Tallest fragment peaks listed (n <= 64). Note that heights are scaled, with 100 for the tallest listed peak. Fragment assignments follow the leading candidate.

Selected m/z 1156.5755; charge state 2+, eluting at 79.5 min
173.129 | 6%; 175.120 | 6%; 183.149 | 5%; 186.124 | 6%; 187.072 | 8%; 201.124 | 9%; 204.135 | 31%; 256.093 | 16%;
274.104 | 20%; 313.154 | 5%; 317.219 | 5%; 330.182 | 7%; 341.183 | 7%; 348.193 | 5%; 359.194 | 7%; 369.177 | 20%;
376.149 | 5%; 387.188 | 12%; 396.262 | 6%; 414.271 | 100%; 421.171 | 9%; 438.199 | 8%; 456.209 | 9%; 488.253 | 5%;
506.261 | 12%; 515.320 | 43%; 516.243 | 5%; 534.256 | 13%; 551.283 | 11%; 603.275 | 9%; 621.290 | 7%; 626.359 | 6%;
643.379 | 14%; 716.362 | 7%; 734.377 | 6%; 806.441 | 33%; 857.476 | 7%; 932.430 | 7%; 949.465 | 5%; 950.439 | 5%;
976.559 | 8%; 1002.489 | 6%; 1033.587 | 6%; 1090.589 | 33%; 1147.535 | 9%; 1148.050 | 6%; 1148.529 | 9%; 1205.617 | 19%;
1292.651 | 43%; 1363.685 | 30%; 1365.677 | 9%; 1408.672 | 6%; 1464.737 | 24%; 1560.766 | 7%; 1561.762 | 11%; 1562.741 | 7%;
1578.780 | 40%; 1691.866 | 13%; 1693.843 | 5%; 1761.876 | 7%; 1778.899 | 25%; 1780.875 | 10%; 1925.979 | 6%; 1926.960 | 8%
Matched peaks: 173.129 int. SL-28; 186.124 y2-18; 187.072 b2; 201.124 int. SL; 204.135 y2; 256.093 b3-18; 274.104 b3; 317.219 y3; 330.182 int. SLF-18; 348.193 int. SLF; 359.194 a4; 369.177 b4-18; 387.188 b4; 396.262 y4-18; 414.271 y4; 506.261 a5; 515.320 y5; 516.243 b5-18; 534.256 b5; 603.275 b6-18; 621.290 b6; 626.359 y6-17; 643.379 y6; 716.362 b7-18; 734.377 b7; 806.441 y7; 932.430 b9-17; 949.465 b9; 1002.489 b10-18; 1090.589 y11; 1205.617 y12; 1292.651 y13; 1363.685 y14; 1464.737 y15; 1560.766 y16-18; 1561.762 y16-17; 1578.780 y16; 1691.866 y17; 1761.876 y18-17; 1778.899 y18; 1925.979 y19
Match: GESLFSLNTASDGGGIYQTPIGK (99%)
Modifications: none
Precursor error: +1.4 ppm
Backbone bonds with an ion: 17 of 22
Protein match: Asn/thr-rich large protein family protein (Esi_0024_0055, D8LJ44)
Residues: 232-254
Species: Ectocarpus siliculosus
Measured neutral mass: 2311.136 Da

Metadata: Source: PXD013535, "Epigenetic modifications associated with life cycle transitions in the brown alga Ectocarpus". Organism: Ectocarpus siliculosus. The sample: strain: Ec32; material: histones from isolated nuclei; extract: acid-extracted histones, SDS-PAGE gel band, protease digest. The proteins had been digested by trypsin. Fragmentation was carried out by HCD, with Q Exactive HF-X as the instrument.